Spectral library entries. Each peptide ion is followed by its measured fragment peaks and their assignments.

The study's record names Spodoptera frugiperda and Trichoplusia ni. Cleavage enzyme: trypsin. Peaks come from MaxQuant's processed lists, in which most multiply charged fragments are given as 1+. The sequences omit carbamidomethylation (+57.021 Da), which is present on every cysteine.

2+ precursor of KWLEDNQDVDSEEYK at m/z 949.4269
- 129.102/1000 y1-H2O
- 130.065/71
- 130.086/219 y1-NH3
- 136.076/342 Y immonium
- 139.087/55
- 144.081/40
- 147.113/373 y1
- 151.087/64
- 159.092/359 W immonium
- 168.113/65
- 170.060/136
- 197.165/132
- 213.123/50
- 217.082/69 int(SE)
- 255.149/69
- 259.093/58 int(EE)
- 270.160/170
- 272.176/184 int(WL-CO)
- 281.197/136
- 287.187/67 a2
- 292.166/77 y2-H2O
- 298.155/411 b2-NH3
- 300.171/104 int(WL)
- 310.176/630 y2
- 314.098/51
- 315.181/150 b2
- 346.124/94 int(SEE)
- 358.128/58
- 400.271/56 a3
- 410.255/66 b3-H2O
- 421.208/231 y3-H2O
- 428.266/178 b3
- 429.213/54 int(WLE)
- 439.220/126 y3
- 461.150/51 int(DSEE)
- 539.294/42 b4-H2O
- 557.310/75 b4
- 568.260/90 y4
- 572.228/39
- 584.188/61
- 655.294/439 y5
- 672.337/119 b5
- 770.319/306 y6
- 786.376/57 b6
- 869.391/215 y7
- 914.439/56 b7
- 984.415/203 y8
- 1012.442/42 b8-NH3
- 1029.464/194 b8
- 1095.456/84 y9-NH3
- 1112.478/65 y9
- 1128.535/80 b9
- 1209.498/45 y10-NH3
- 1226.518/246 y10
- 1243.561/128 b10
- 1341.543/188 y11
- 1453.563/54 y12-NH3
- 1459.630/55 b12
- 1470.587/250 y12
- 1583.670/336 y13
- 1588.681/89 b13
- 1769.745/89 y14
- 1880.818/53
- 1897.841/304 precursor
ID confidence: confident

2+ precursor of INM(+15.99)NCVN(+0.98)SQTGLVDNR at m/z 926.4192
- 171.113/25 int(GL)
- 175.119/145 y1
- 181.061/54
- 183.113/34
- 198.087/64
- 217.064/37
- 228.134/208 b2
- 232.111/27
- 245.059/44
- 262.085/265 int(NM(+15.99))
- 272.135/105 y2-NH3
- 275.080/47 int(NC)
- 279.113/30
- 282.178/29
- 289.162/1000 y2
- 294.144/25
- 311.171/56 b3-CH4SO
- 314.080/26
- 331.105/43
- 359.101/34
- 374.148/25 int(NCV)
- 375.170/119 b3
- 376.129/72 int(NM(+15.99)N)
- 387.161/34 y3-NH3
- 404.188/305 y3
- 408.188/41
- 420.223/67
- 422.116/96 int(M(+15.99)NC)
- 430.175/37
- 444.193/27
- 445.147/36
- 472.188/47 b4-NH3
- 489.215/101 b4
- 503.257/204 y4
- 506.236/47
- 527.192/28
- 535.251/34
- 536.162/62 int(NM(+15.99)NC)
- 541.207/48
- 544.213/28
- 558.238/29
- 568.215/26
- 585.246/30 b5-CH4SO
- 616.341/62 y5
- 632.215/38 b5-NH3
- 640.277/27
- 649.243/55 b5
- 673.363/244 y6
- 774.410/245 y7
- 885.444/63 y8-NH3
- 902.469/142 y8
- 972.477/32 y9-NH3
- 989.500/595 y9
- 1058.522/49
- 1086.518/57 y10-H2O
- 1087.504/139 y10-NH3
- 1104.528/947 y10
- 1186.571/38 y11-NH3
- 1203.597/322 y11
- 1345.608/39 y12-H2O
- 1363.625/144 y12
- 1460.648/42 y13-NH3
- 1477.671/128 y13
- 1685.717/28
ID confidence: confident

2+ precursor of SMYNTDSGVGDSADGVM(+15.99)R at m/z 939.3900
- 129.102/199
- 136.075/1000 Y immonium
- 143.081/324
- 147.113/87
- 159.076/78
- 173.128/237
- 175.119/523 y1
- 187.071/123
- 191.085/443 a2
- 201.123/157
- 203.066/76
- 203.102/232
- 213.087/89
- 216.098/211
- 219.079/389 b2
- 226.118/72
- 229.118/67
- 230.113/77
- 231.097/414
- 233.092/76
- 241.081/86
- 261.087/74
- 278.113/366
- 294.181/129
- 302.096/117
- 303.213/146
- 314.132/272
- 322.151/107 y2
- 332.145/126
- 341.218/387
- 373.135/72
- 379.162/88 int(YNT)
- 382.142/154 b3
- 414.246/570 y4-CH4SO
- 446.260/67
- 478.243/409 y4
- 529.267/71
- 593.270/85 y5
- 621.372/75
- 634.392/222
- 664.310/67 y6
- 687.340/440 y7-CH4SO
- 751.340/304 y7
- 802.370/92 y8-CH4SO
- 830.400/132
- 858.508/329
- 859.387/781 y9-CH4SO
- 866.367/100 y8
- 923.387/630 y9
- 958.457/107 y10-CH4SO
- 959.443/315
- 1015.478/365 y11-CH4SO
- 1022.452/121 y10
- 1058.509/257
- 1079.476/206 y11
- 1102.508/442 y12-CH4SO
- 1166.509/240 y12
- 1186.550/67
- 1217.539/204 y13-CH4SO
- 1257.597/86
- 1281.533/144 y13
- 1319.587/83
- 1382.568/108
- 1432.632/66 y15-CH4SO
ID confidence: confident

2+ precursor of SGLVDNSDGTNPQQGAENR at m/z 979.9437
- 127.039/33
- 138.055/30
- 145.049/30
- 145.061/20 b2
- 163.060/33
- 175.119/92 y1
- 185.165/29
- 202.082/26 int(NS)
- 204.087/24
- 213.124/59
- 215.103/18 int(VD)
- 226.119/31 int(PQ)
- 230.077/29 int(DN)
- 230.150/20 a3
- 258.145/517 b3
- 272.136/33 y2-NH3
- 289.162/210 y2
- 310.138/24
- 317.109/33 int(DNS)
- 327.167/18
- 328.188/16 int(LVD)
- 329.146/18 int(VDN)
- 329.219/58 a4
- 354.177/38 int(PQQ)
- 355.161/19
- 357.214/60 b4
- 373.173/22
- 418.205/99 y3
- 426.235/19
- 454.231/33 b5-H2O
- 470.188/29
- 472.242/49 b5
- 489.241/62 y4
- 529.235/22 y5-NH3
- 541.261/16
- 546.263/352 y5
- 555.169/21
- 569.258/39 b6-NH3
- 638.279/24
- 656.303/36
- 657.296/76 y6-NH3
- 674.321/173 y6
- 725.319/22
- 785.355/26 y7-NH3
- 802.385/49 y7
- 864.400/21
- 865.386/17
- 882.407/99 y8-NH3
- 899.432/1000 y8
- 996.447/46 y9-NH3
- 1013.476/249 y9
- 1042.440/22 b11-H2O
- 1114.523/86 y10
- 1154.526/25 y11-NH3
- 1171.545/358 y11
- 1268.556/38
- 1286.573/187 y12
- 1356.578/21 y13-NH3
- 1373.604/182 y13
- 1470.629/25
- 1487.644/144 y14
- 1585.645/70 y15-NH3
- 1602.675/197 y15
- 1604.663/22
ID confidence: confident

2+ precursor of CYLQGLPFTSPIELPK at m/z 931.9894
- 120.081/52 F immonium
- 129.102/70 y1-H2O
- 133.043/178 a1
- 136.076/133 Y immonium
- 147.113/96 y1
- 183.149/88 int(LP-CO)
- 186.088/69 int(QG)
- 205.097/94
- 211.144/95 int(LP)
- 217.133/59 int(PF-CO)
- 226.155/56 y2-H2O
- 233.092/126
- 242.150/120 int(LQ)
- 244.166/303 y2
- 245.128/77 int(PF)
- 271.173/47
- 279.079/62
- 282.144/69
- 286.140/55 int(TSP)
- 296.106/1000 a2
- 299.171/319 int(LQG)
- 324.101/785 b2
- 328.165/93 int(PFT-H2O)
- 331.143/97
- 340.186/244 int(PIE)
- 346.176/116 int(PFT)
- 351.167/49
- 357.249/99 y3
- 364.167/75
- 392.164/129
- 405.213/65 int(YLQ)
- 409.190/60 a3
- 415.197/120
- 427.219/107 int(SPIE)
- 433.208/174 int(PFTS)
- 437.186/494 b3
- 442.176/111
- 453.271/240 int(PIEL)
- 454.212/46
- 486.294/73 y4
- 490.233/46
- 494.205/47
- 505.248/89
- 514.228/72
- 540.305/109
- 594.269/47 a5
- 605.239/81 b5-NH3
- 622.264/92 b5
- 633.311/50
- 643.343/79 int(PFTSPI)
- 690.329/54
- 696.430/287 y6
- 707.356/76
- 736.367/50
- 754.376/107
- 772.388/202
- 783.460/93 y7
- 857.474/88
- 867.462/143
- 884.509/61 y8
- 885.473/345
- 1128.629/972 y10
- 1241.712/52 y11
- 1298.733/186 y12
ID confidence: confident